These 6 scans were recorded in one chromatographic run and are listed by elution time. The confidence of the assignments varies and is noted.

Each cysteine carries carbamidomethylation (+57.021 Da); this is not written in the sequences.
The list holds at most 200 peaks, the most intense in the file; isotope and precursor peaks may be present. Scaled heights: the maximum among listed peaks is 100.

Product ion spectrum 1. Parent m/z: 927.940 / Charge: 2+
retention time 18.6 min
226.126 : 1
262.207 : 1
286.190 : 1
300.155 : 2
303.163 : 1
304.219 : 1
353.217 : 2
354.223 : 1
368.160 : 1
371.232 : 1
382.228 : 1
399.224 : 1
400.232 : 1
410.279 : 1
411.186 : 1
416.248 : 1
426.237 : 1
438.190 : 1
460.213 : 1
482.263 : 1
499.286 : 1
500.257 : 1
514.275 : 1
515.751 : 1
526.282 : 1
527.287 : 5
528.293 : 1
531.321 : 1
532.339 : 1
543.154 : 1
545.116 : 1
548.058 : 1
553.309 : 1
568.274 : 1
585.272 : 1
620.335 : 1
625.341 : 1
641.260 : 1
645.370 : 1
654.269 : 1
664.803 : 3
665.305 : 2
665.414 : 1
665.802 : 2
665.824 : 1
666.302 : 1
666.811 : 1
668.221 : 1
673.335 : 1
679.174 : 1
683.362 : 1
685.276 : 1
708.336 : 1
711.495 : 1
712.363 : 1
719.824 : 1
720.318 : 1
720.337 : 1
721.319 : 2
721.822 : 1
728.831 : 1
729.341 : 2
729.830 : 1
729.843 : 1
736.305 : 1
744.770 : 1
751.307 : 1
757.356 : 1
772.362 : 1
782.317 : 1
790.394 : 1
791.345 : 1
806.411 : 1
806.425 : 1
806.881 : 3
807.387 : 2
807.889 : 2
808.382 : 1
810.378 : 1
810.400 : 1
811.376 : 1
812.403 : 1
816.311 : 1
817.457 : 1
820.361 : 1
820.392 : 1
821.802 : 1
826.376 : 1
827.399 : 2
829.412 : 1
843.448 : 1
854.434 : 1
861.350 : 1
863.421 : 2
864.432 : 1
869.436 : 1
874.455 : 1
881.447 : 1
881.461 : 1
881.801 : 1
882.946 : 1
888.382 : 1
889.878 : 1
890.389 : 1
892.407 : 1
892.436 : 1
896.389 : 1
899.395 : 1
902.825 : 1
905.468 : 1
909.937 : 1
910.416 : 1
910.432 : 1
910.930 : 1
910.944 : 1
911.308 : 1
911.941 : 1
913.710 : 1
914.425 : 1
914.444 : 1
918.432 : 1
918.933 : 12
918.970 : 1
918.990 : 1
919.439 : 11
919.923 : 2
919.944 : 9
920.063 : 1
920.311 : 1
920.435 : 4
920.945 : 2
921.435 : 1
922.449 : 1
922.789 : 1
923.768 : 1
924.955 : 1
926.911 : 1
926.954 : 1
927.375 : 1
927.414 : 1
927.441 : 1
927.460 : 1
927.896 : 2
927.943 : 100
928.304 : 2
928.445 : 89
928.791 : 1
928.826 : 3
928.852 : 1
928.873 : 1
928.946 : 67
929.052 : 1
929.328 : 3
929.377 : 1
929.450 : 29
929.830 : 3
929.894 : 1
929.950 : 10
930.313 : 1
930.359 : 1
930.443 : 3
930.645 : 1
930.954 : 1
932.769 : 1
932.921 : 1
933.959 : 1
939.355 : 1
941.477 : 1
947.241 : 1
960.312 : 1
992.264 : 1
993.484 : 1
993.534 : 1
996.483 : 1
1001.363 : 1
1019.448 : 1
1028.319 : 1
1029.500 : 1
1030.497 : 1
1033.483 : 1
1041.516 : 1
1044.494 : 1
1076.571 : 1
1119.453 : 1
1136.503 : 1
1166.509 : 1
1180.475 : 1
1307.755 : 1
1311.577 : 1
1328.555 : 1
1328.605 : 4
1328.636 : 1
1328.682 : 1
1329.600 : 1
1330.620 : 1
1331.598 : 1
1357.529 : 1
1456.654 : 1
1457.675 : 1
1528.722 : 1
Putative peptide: no confident match

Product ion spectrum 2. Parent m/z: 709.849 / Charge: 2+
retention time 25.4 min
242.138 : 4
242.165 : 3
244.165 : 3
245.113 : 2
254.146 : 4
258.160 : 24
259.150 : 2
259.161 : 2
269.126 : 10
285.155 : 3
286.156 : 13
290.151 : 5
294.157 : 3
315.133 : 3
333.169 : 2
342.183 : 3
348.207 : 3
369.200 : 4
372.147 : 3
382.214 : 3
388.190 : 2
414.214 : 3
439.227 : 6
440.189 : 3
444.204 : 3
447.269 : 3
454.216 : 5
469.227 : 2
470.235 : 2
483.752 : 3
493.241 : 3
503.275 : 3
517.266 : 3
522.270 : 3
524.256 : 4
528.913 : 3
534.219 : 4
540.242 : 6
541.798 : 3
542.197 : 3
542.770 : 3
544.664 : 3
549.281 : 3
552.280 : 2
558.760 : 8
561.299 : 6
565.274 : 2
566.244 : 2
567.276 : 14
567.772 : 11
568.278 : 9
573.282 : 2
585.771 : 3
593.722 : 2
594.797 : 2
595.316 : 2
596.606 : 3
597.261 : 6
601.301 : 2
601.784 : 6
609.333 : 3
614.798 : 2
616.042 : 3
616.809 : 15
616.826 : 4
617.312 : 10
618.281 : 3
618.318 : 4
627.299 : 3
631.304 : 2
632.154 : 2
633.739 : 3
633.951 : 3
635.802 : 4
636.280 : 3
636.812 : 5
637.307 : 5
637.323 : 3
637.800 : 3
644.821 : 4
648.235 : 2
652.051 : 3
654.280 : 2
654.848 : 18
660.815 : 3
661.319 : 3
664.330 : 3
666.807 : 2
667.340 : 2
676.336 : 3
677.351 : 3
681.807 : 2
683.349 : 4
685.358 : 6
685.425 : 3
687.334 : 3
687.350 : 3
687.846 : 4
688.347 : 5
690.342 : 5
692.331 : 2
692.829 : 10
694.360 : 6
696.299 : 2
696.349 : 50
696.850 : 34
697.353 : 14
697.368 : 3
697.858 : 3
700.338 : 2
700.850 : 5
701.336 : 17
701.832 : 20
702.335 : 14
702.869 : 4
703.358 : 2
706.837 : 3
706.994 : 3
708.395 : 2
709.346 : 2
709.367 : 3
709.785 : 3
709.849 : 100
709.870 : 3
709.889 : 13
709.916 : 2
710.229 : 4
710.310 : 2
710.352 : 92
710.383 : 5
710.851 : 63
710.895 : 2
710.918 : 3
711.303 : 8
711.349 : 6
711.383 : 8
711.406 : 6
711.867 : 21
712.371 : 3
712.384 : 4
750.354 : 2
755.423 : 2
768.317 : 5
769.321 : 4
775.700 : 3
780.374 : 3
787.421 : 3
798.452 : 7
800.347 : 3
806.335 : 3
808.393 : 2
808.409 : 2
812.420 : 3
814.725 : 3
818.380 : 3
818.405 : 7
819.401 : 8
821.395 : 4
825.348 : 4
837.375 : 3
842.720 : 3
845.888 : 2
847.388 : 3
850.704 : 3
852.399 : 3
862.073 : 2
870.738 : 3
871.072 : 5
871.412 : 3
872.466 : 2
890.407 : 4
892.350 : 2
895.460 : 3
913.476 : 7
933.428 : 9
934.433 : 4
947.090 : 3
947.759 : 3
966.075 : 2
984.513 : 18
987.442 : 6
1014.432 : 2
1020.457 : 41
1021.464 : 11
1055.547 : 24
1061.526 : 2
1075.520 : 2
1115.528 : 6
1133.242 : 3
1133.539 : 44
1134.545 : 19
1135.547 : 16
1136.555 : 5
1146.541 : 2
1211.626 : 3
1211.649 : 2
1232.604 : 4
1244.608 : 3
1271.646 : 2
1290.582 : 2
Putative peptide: WVLSDQEREEK
Confidence in the match: 0.98
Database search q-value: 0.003
Order not shown by the fragments: R8-K11
Interpreted peaks: 709.85: precursor^2, 1133.54: y9, 1020.46: y8, 258.16: a2, 701.83: precursor-NH3^2 13C, 1134.55: y9 13C, 701.34: precursor-NH3^2, 1135.55: y9 13C2, 616.81: y10^2, 702.34: precursor-NH3^2 13C2, 567.28: y9^2, 286.16: b2, 1021.46: y8 13C, 617.31: y10^2 13C, 933.43: y7, 558.76: y9-NH3^2, 818.41: y6, 561.30: y4, 1115.53: y9-H2O, 700.85: precursor-H2O^2, 690.34: y5, 1136.56: y9 13C3, 934.43: y7 13C, 1232.60: y10, 601.30: b5, 259.16: a2 13C

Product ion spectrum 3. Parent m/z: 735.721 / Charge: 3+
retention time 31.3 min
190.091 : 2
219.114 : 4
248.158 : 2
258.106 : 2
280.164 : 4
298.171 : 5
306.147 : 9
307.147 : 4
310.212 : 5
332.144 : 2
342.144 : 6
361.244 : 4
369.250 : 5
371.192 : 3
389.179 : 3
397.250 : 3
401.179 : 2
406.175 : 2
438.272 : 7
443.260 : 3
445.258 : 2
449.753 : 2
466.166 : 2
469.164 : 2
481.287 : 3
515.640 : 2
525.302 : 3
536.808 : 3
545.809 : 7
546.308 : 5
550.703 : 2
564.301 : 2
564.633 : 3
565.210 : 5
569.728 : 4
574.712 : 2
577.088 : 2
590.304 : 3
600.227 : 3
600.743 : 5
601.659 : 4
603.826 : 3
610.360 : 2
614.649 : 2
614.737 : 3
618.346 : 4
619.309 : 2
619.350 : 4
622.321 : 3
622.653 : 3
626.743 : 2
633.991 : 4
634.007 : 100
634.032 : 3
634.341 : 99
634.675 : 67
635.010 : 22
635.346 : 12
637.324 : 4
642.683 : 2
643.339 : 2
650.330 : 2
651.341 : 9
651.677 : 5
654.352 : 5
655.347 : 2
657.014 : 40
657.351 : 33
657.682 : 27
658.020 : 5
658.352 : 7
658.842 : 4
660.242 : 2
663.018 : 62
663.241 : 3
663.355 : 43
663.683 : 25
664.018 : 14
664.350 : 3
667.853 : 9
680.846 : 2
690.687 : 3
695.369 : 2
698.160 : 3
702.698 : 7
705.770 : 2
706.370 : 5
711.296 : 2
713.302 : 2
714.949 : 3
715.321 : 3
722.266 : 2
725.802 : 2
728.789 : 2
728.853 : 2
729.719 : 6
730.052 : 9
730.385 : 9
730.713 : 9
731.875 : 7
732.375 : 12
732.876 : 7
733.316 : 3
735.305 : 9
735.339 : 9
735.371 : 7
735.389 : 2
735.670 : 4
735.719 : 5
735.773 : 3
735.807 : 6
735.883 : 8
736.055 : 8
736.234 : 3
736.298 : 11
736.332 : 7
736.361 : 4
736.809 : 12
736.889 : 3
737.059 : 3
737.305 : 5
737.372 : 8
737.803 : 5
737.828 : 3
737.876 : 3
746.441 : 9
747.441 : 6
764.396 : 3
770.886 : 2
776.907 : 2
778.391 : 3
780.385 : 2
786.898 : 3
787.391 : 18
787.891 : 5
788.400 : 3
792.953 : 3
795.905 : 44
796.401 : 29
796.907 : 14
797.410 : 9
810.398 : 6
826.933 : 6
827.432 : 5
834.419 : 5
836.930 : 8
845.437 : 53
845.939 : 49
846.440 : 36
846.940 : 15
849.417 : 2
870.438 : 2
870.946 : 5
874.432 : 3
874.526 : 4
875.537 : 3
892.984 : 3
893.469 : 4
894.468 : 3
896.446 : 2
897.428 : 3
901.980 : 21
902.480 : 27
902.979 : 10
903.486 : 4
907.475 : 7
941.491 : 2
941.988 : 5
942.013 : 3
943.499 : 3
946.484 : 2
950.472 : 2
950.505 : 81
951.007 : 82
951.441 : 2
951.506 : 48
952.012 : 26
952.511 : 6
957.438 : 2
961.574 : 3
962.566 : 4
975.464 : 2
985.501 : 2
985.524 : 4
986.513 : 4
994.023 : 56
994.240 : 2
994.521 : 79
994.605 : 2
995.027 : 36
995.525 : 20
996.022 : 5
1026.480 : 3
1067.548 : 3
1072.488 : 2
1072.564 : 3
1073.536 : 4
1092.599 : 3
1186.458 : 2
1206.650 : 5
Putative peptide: none found

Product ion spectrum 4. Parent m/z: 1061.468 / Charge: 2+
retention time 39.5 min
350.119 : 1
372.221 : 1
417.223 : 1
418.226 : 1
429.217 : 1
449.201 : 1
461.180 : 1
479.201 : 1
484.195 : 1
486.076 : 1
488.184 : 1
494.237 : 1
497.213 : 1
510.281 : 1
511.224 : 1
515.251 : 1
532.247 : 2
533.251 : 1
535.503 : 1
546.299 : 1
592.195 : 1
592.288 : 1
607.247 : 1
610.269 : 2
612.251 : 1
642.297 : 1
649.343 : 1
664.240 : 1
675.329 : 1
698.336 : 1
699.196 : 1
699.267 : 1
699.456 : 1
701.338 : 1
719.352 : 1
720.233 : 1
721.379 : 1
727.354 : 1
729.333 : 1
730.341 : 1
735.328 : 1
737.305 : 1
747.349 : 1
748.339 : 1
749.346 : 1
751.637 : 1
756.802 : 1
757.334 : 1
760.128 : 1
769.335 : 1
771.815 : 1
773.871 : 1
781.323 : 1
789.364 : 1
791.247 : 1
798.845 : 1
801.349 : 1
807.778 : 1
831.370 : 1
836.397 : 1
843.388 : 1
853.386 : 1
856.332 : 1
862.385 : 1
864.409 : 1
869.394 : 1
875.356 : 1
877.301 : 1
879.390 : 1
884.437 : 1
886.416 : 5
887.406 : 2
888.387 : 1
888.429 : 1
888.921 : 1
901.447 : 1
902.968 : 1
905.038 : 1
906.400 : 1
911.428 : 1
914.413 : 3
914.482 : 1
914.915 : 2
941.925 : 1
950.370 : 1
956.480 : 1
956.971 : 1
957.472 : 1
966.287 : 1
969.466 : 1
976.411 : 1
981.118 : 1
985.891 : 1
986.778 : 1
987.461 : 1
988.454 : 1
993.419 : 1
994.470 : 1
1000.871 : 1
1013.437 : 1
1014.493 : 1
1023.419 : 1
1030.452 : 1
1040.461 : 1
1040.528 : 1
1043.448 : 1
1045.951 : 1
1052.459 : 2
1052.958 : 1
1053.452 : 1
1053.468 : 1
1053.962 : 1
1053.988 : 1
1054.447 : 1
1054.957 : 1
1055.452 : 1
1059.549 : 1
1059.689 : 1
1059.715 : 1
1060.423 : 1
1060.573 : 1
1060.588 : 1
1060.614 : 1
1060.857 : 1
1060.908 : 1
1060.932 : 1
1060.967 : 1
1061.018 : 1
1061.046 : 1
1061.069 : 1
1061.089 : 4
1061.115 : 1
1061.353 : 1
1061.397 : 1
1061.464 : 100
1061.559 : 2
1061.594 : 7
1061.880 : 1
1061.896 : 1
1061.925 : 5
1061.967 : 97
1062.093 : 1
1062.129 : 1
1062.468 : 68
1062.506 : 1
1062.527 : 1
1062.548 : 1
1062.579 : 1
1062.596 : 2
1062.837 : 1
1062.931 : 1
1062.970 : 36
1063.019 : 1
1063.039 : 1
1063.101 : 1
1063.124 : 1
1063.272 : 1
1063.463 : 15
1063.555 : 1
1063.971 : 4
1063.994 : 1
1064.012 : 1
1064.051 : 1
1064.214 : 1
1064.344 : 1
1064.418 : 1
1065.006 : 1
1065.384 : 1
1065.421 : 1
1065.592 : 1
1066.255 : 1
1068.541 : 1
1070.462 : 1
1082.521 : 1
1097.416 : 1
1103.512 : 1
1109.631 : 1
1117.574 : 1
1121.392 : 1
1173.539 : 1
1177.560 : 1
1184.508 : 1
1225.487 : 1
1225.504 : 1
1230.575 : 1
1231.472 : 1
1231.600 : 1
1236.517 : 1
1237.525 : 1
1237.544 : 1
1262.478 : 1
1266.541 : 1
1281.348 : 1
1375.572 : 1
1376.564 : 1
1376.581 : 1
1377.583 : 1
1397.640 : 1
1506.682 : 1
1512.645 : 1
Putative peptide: YMTLTHNCNTPWADQNR
Confidence in the match: 0.90
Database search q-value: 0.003
Order not shown by the fragments: Y1-M2, T3-T5, N7-C8, W12-A13, Q15-R17
Interpreted peaks: 1061.46: precursor^2, 886.42: y7, 914.41: y15^2, 1052.46: precursor-H2O^2, 914.92: y15^2 13C, 532.25: y4, 592.29: b5-H2O, 417.22: y3, 1376.58: y11 13C, 798.85: y13-NH3^2, 1375.57: y11, 1512.65: y12, 1053.45: precursor-H2O^2 13C2, 1053.96: precursor-H2O^2 13C3, 1236.52: b10, 1052.96: precursor-H2O^2 13C, 1053.47: precursor-H2O^2 13C2, 843.39: b7-H2O, 987.46: y8, 494.24: y8^2, 511.22: b8^2, 969.47: y8-H2O, 533.25: y4 13C, 719.35: a6, 789.36: y6, 1377.58: y11 13C2, 869.39: y7-NH3, 729.33: b6-H2O, 747.35: b6, 1376.56: y11 13C

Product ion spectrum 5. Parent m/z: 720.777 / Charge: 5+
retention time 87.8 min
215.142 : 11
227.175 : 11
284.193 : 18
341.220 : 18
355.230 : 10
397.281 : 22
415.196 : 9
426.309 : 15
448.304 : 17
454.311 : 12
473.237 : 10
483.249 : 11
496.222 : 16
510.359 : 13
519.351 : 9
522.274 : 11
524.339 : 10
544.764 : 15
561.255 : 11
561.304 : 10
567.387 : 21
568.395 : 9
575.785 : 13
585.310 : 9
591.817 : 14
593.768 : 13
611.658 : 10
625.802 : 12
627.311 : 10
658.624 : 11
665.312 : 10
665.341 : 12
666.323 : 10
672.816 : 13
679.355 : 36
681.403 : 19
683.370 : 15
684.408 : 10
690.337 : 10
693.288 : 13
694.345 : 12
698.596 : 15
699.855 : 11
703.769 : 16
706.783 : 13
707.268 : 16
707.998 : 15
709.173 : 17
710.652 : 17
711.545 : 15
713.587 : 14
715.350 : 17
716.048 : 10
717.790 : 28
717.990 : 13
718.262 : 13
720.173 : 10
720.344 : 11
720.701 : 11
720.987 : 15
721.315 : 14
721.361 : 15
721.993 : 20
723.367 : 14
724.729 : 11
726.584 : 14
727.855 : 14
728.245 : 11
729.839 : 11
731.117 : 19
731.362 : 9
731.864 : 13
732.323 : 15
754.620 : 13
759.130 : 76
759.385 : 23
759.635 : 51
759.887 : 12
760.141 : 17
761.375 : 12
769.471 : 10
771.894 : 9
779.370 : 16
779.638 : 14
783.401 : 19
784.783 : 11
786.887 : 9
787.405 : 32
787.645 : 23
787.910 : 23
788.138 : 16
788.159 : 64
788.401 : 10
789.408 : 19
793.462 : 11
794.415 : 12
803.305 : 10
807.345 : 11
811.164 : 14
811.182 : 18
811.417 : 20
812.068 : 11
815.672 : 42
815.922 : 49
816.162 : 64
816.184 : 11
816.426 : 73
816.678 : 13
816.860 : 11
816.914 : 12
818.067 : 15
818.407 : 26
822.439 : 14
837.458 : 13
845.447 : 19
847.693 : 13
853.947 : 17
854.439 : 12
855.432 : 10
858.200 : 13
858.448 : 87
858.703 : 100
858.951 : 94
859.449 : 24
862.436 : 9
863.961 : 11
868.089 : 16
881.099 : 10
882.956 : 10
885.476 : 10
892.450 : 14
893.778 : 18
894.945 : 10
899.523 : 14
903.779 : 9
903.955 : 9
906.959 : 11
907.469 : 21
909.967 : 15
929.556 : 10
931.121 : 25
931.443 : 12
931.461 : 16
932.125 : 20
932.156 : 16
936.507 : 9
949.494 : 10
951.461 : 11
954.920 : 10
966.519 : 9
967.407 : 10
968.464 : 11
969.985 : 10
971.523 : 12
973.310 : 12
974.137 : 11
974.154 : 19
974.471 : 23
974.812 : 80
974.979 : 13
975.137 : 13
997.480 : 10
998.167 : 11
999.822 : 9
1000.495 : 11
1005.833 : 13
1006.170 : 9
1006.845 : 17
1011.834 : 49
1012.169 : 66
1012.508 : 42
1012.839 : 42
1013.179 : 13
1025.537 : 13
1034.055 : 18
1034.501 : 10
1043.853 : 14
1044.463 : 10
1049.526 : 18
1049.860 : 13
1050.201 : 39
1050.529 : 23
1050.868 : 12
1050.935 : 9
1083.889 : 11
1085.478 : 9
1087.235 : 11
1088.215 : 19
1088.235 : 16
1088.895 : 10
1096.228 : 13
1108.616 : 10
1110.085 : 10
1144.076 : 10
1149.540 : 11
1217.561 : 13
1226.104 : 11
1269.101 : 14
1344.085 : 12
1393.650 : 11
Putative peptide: unassigned

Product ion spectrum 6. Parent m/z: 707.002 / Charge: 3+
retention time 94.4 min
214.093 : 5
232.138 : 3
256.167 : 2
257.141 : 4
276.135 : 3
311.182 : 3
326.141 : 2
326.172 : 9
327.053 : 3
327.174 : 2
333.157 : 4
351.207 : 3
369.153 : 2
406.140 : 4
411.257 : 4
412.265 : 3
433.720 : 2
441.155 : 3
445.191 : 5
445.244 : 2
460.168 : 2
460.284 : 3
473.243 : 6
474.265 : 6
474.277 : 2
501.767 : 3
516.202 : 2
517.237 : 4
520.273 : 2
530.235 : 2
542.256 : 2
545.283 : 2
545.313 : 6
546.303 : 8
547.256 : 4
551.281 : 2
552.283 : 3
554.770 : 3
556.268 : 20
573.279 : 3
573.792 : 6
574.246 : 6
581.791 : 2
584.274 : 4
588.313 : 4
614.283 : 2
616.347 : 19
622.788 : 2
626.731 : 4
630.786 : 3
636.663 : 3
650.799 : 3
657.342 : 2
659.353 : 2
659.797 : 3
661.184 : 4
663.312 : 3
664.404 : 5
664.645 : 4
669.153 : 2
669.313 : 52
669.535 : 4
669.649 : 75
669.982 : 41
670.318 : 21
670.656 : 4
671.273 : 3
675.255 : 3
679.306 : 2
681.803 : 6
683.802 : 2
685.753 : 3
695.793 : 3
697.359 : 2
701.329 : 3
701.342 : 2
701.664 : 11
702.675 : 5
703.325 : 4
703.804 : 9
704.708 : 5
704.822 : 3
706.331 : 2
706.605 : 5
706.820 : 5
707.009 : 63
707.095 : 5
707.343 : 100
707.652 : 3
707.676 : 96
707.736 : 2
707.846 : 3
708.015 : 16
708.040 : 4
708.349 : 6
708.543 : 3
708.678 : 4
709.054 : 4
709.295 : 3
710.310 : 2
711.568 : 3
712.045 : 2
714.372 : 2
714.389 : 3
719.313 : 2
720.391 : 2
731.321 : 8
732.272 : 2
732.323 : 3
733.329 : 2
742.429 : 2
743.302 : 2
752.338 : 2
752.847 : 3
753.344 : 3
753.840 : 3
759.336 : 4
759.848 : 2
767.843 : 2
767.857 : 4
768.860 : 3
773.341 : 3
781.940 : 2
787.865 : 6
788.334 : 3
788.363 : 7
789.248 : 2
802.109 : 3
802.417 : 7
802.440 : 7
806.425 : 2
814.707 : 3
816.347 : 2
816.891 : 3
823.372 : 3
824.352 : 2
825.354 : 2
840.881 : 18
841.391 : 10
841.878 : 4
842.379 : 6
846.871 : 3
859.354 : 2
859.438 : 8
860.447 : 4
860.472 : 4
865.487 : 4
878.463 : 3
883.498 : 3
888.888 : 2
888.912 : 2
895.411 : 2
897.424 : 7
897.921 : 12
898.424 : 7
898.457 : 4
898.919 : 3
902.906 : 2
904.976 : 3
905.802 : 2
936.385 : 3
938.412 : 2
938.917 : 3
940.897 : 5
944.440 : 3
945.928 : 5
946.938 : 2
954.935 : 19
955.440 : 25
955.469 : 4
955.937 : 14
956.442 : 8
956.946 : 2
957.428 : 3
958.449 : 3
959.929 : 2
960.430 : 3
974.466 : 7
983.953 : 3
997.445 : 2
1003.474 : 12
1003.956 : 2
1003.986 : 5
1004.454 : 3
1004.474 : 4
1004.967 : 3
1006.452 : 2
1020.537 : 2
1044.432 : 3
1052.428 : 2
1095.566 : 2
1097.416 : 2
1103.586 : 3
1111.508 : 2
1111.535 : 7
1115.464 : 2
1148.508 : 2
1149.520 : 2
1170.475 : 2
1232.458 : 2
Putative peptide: unidentified

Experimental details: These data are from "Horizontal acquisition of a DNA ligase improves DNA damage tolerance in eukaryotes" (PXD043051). Source species: Adineta vaga. Sample conditions: material: whole animal soluble protein extract. Proteolysis was carried out with trypsin. Spectrometer: timsTOF Pro.